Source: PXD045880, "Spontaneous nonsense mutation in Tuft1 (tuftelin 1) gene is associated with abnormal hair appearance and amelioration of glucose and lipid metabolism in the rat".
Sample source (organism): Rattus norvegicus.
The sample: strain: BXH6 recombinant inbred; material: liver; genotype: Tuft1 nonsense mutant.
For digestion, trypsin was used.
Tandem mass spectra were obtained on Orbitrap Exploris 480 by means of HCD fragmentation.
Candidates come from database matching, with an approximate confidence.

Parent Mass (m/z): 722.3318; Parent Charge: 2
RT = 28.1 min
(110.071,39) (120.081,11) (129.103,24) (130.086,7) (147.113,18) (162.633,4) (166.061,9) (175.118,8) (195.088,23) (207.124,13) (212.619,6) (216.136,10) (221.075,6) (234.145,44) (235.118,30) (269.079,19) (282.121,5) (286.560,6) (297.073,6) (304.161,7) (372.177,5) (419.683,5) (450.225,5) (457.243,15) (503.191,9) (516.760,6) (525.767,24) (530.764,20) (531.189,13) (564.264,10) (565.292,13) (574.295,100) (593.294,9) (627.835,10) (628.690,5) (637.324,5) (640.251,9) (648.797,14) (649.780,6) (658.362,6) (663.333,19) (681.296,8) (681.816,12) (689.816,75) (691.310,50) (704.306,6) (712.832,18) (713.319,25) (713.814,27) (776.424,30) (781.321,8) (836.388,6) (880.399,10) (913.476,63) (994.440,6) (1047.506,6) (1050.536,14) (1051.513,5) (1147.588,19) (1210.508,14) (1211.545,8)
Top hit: FC(mmts)PHHLVNSESK [0.99]
Modifications: methylthio (MMTS) blocking on C2 | Calculated mass: 1442.6435 Da | Error: +3.8 ppm | Share of listed intensity explained: 66% | Bonds covered: 10 of 11 | Protein: DDB1- and CUL4-associated factor 8 (Dcaf8, Q5U2M6) | Protein positions: 370-381 | Neutral mass: 1442.649 Da
Annotated peaks: y1 +K = 147.113, y2 +S = 234.145, y4 +SE = 450.225, y5 +N = 564.264, y6 +V = 663.333, y7 +L = 776.424, y8 +H = 913.476, y8(2+) = 457.243, y9 +H = 1050.536, y9(2+) = 525.767, y10 +P = 1147.588, y10(2+) = 574.295, y11(2+) +C(mmts) = 648.797, b2 +FC(mmts) = 297.073, b4 +PH = 531.189, b6 +HL = 781.321, b7 +V = 880.399, b8 +N = 994.440, b10 +SE = 1210.508, y1-H2O = 129.103, y1-NH3 = 130.086, y2-H2O = 216.136, y9-H2O(2+) = 516.760, y10-H2O(2+) = 565.292, a2 = 269.079, a4 = 503.191, parent-H2O(2+) = 713.319, parent-NH3(2+) = 713.814, PH-CO internal = 207.124, PH internal = 235.118, PHH internal = 372.177, imm(H) = 110.071, imm(F) = 120.081